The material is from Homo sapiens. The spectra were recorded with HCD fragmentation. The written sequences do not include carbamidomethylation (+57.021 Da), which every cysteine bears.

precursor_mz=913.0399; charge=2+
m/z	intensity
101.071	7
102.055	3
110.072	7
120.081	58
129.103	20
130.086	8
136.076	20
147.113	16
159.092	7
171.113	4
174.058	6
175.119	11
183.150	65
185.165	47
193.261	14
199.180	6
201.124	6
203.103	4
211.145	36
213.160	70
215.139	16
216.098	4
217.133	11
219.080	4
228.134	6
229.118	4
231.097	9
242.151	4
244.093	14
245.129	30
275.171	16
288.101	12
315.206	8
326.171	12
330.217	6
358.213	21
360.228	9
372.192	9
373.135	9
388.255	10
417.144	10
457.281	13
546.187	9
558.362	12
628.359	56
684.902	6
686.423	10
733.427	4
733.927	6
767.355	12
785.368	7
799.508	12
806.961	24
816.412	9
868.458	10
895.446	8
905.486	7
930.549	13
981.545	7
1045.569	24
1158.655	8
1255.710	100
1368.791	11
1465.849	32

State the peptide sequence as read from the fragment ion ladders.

Converting the precursor at m/z 913.0399 (2+) to neutral mass gives 1824.065 Da.

The y ions, taken from the C-terminus, build up from water plus a proton (19.018):
y1 147.113: +128.095 = K
y? 275.171: +128.058 = a gap that could be Q, or A + G
y? 388.255: +113.084 = L/I
y? 558.362: +170.107 = a gap that could be A + V, or G + L/I
y? 686.423: +128.061 = Q
y? 799.508: +113.085 = L/I
y? 930.549: +131.041 = M
y? 1045.569: +115.020 = D
y? 1158.655: +113.086 = L/I
y? 1255.710: +97.055 = P
y? 1368.791: +113.081 = L/I
y? 1465.849: +97.058 = P
Step from the final y ion to the whole peptide (MH+): 359.22 = a gap (residues unknown)

The b series is read from the N-terminus and starts from a proton (1.007):
b2 213.160: +212.153 = a gap that could be L/I + V
b3 360.228: +147.068 = F
b4 457.281: +97.053 = P

Reading, N- to C-terminus: [212.153]FPLPLDMLQ[170.107]L[128.058]K (unresolved stretches are given as masses). Each L may be isoleucine.

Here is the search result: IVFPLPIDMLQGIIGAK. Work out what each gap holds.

IV accounts for the 212.153 gap (calc. 212.152).
GI accounts for the 170.107 gap (calc. 170.106).
GA accounts for the 128.058 gap (calc. 128.059).
Total: 1824.058 Da calculated, 1824.065 Da from the precursor.

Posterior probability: 99%
Identified fragments:
  101.07 immonium Q
  120.08 immonium F
  129.10 y1-H2O
  130.09 y1-NH3
  147.11 y1
  171.11 int(GI)
  183.15 int(PL-CO)
  185.17 a2
  201.12 y2-NH3
  211.15 int(PL)
  213.16 b2
  217.13 int(FP-CO)
  229.12 int(ID)
  242.15 int(LQ)
  245.13 int(FP)
  275.17 y3
  326.17 int(PID)
  358.21 int(FPL)
  360.23 b3
  388.26 y4
  457.28 b4
  558.36 y6
  628.36 y12 2+
  684.90 y13 2+
  686.42 y7
  733.43 y14 2+
  799.51 y8
  806.96 y15 2+
  930.55 y9
  1045.57 y10
  1158.66 y11
  1255.71 y12
  1368.79 y13
  1465.85 y14